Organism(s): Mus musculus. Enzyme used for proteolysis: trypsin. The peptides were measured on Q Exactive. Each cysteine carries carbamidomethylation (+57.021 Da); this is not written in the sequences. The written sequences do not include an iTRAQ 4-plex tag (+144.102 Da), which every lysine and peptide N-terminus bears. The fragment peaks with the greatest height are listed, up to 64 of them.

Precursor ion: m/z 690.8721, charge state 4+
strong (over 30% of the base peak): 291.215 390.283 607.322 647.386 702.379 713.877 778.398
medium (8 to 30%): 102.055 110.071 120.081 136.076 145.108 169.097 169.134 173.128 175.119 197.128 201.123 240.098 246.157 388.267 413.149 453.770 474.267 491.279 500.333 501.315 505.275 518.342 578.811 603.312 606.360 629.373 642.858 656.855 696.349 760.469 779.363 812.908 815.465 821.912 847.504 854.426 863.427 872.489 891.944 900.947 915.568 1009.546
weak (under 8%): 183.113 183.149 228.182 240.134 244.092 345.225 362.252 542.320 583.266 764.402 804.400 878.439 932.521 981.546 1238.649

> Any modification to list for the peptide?
No modifications to list.

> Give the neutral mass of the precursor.
The expression (m/z − 1.00728) × 4 evaluates to 2759.459 Da.

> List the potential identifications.
TVEEVLGHFGVNESTGLSLEQVK (0.99)

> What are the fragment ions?
291.215 y1 +K
390.283 y2 +V
518.342 y3 +Q
647.386 y4 +E
760.469 y5 +L
847.504 y6 +S
246.157 b1 +T
345.225 b2 +V
474.267 b3 +E
603.312 b4 +E
702.379 b5 +V
815.465 b6 +L
872.489 b7 +G
1009.546 b8 +H
505.275 b8^2
578.811 b9^2 +F
607.322 b10^2 +G
656.855 b11^2 +V
713.877 b12^2 +N
778.398 b13^2 +E
821.912 b14^2 +S
900.947 b16^2 +TG
500.333 y3-H2O
501.315 y3-NH3
629.373 y4-H2O
812.908 b14-H2O^2
863.427 b15-H2O^2
891.944 b16-H2O^2
981.546 a8
173.128 internal-LS-CO
183.113 internal-LS-H2O
201.123 internal-LS
244.092 internal-NE
102.055 immonium E
110.071 immonium H
120.081 immonium F
145.108 cleaved tag

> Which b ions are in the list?
b1, b2, b3, b4, b5, b6, b7, b8, b9, b10, b11, b12, b13, b14 and b16.

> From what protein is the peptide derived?
Sarcoplasmic/endoplasmic reticulum calcium ATPase 2 (Atp2a2, O55143), residues 8 to 30.